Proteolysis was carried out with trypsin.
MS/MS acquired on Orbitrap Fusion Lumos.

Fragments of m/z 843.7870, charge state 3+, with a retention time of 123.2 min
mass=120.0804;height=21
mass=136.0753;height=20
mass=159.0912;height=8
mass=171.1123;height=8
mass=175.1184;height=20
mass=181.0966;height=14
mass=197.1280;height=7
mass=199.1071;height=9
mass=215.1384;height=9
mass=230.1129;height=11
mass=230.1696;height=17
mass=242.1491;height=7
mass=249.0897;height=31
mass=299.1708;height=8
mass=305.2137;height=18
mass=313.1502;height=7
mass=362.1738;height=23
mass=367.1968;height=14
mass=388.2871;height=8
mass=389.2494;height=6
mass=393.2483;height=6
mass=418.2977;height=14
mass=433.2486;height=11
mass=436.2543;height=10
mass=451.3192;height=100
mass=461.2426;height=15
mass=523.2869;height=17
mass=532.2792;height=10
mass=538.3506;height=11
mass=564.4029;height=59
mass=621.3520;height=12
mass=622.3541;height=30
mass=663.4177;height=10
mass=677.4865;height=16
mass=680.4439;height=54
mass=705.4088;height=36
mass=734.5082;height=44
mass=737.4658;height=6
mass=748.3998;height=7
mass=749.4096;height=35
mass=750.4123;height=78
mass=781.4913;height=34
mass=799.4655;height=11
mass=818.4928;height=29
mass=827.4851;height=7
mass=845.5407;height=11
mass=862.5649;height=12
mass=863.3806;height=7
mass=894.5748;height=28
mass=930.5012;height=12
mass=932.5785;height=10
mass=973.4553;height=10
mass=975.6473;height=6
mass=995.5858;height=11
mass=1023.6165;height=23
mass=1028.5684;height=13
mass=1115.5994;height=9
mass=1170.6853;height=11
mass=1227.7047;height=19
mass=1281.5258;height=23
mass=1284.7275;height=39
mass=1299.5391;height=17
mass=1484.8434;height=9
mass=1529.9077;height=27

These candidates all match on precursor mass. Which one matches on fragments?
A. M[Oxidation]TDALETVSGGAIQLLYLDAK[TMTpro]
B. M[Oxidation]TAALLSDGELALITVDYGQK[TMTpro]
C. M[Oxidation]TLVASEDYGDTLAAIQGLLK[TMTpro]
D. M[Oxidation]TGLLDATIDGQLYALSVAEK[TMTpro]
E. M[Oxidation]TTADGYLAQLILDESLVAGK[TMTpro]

Option C, M[Oxidation]TLVASEDYGDTLAAIQGLLK[TMTpro]. Matched ions (b and y): 2 for A, 5 for B, 12 for C, 3 for D and 2 for E.

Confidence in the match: secure, 99%
Assigned peaks:
136.0753 imm(Y)
249.0897 b(2)
299.1708 internal-IQG
305.2137 cleaved tag
362.1738 b(3)
433.2486 a(4)
451.3192 y(1)
461.2426 b(4)
532.2792 b(5)
564.4029 y(2)
677.4865 y(3)
734.5082 y(4)
845.5407 y(5)-NH3
862.5649 y(5)
863.3806 b(8)
975.6473 y(6)
1281.5258 b(12)-H2O
1299.5391 b(12)